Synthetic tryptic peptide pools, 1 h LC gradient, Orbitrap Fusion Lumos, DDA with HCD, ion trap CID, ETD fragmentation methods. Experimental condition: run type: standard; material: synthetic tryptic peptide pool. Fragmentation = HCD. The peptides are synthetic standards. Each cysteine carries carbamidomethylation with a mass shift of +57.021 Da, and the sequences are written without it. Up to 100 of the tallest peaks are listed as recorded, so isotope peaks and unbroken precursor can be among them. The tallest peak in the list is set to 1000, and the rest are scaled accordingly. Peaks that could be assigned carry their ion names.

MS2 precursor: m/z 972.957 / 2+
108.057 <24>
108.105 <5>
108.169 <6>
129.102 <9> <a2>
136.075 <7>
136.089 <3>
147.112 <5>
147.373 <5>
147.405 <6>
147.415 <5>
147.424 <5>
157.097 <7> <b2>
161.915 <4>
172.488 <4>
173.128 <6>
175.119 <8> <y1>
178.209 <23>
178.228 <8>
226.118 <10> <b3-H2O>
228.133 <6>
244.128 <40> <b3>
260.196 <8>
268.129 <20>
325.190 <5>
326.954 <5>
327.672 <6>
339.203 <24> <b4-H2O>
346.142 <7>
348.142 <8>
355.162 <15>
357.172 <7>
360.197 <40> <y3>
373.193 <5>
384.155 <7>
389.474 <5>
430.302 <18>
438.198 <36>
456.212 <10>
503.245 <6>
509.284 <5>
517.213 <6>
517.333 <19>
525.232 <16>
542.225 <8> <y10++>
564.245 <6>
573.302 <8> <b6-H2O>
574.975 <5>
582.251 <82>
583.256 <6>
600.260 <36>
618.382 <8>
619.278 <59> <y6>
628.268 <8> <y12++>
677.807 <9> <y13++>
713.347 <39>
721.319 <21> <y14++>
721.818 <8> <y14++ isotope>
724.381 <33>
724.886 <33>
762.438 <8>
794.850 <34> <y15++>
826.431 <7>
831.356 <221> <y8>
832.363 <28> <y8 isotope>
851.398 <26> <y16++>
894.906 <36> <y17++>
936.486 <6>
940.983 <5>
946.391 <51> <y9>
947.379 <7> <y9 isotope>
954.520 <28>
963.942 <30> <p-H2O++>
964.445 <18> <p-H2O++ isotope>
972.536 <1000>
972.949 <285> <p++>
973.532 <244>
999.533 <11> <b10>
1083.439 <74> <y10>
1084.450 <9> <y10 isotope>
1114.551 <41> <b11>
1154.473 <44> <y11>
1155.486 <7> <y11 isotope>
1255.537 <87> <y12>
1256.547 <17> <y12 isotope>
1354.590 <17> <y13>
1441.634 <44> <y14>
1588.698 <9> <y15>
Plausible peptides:
1) GVSIFSVTAHDPDSGDNAR, probability 99%
Modified residues: none; Formula: C81H125N25O31; Share of listed intensity explained: 42%; Backbone bonds with an ion: 13 of 18; Stretches of unproven order: G1-V2, P12-D13, S14-D16, N17-A18